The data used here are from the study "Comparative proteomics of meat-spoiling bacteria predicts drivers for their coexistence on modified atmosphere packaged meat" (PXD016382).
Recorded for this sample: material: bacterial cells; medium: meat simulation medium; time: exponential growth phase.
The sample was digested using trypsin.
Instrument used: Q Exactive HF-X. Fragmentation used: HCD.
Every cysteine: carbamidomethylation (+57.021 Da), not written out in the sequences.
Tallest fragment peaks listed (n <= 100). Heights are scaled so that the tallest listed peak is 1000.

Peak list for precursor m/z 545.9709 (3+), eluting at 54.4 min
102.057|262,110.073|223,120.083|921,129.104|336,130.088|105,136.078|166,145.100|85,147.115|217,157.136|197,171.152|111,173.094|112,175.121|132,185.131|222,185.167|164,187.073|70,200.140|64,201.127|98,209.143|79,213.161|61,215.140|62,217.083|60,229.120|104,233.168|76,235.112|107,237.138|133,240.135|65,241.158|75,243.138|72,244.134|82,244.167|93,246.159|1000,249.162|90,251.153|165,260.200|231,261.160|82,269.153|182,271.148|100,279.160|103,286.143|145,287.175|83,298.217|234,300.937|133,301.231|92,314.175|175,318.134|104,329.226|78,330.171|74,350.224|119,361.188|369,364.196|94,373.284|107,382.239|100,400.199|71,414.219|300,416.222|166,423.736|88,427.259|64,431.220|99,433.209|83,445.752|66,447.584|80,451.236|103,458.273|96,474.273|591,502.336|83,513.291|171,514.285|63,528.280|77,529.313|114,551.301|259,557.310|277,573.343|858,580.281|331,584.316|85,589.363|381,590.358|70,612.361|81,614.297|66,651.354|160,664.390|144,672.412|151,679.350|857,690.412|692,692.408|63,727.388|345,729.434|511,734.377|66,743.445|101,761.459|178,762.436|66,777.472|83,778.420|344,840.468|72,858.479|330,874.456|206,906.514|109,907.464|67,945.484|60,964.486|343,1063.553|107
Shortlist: {"LHVDDVVEGVVLDAR": "confident, 99%"}
Modified residues: none
Formula: C71H118N20O24
Matched intensity: 41%
Bonds covered: 12 of 14
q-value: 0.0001
Protein match: 16S rRNA (cytosine(967)-C(5))-methyltransferase (rsmB, A0AAW9JV06)
Order not shown by the fragments: L1-H2
Annotated peaks: 246.16: y2; 573.34: y5; 679.35: b6; 474.27: y4; 729.43: y7; 361.19: y3; 778.42: b7; 964.49: b9; 580.28: b5; 858.48: y8; 102.06: Imm-E; 110.07: Imm-H; 314.18: internal DVV; 251.15: b2; 651.35: a6; 672.41: y6; 286.14: internal VEG; 175.12: y1; 350.22: b3; 1063.55: b10; 287.18: y5^2; 840.47: y8-18; 907.46: b8; 427.26: internal VVLD